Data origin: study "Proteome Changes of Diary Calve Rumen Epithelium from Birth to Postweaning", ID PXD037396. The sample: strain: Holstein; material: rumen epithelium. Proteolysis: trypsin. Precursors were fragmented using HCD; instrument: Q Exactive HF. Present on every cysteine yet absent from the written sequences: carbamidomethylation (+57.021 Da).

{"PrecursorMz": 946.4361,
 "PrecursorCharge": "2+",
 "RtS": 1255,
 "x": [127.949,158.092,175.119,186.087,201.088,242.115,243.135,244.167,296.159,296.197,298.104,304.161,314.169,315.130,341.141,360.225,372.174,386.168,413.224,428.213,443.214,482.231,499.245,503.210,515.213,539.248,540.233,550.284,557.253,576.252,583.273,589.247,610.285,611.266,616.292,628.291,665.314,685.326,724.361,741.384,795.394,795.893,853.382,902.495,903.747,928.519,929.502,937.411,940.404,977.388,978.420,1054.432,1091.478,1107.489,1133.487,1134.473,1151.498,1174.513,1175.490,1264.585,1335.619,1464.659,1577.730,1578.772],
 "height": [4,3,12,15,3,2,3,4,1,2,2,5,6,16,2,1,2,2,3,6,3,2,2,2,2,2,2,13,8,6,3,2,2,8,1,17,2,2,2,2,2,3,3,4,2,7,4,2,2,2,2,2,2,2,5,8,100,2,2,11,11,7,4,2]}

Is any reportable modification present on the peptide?
No modifications to list.

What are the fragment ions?
158.092 -> a2, 175.119 -> y1, 186.087 -> b2, 201.088 -> internal AE, 243.135 -> internal EL, 296.159 -> internal AEL-H2O, 298.104 -> b3-NH3, 314.169 -> internal AEL, 315.130 -> b3, 372.174 -> internal ELE, 413.224 -> y3, 428.213 -> b4, 443.214 -> internal AELE, 539.248 -> b5-H2O, 540.233 -> b5-NH3, 550.284 -> y4, 557.253 -> b5, 576.252 -> y10++, 610.285 -> b6-H2O, 611.266 -> b6-NH3, 628.291 -> b6, 665.314 -> y5, 741.384 -> b7, 853.382 -> y7, 940.404 -> y8, 1133.487 -> y10-H2O, 1134.473 -> y10-NH3, 1151.498 -> y10, 1264.585 -> y11, 1335.619 -> y12, 1464.659 -> y13, 1577.730 -> y14

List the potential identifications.
1. NAELEAIPNSGMDHTHR (firm, 99%)

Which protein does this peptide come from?
Choline transporter-like protein (SLC44A1, A0AAA9T4C9), residues 99 to 115.

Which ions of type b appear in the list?
b2, b3, b4, b5, b6 and b7.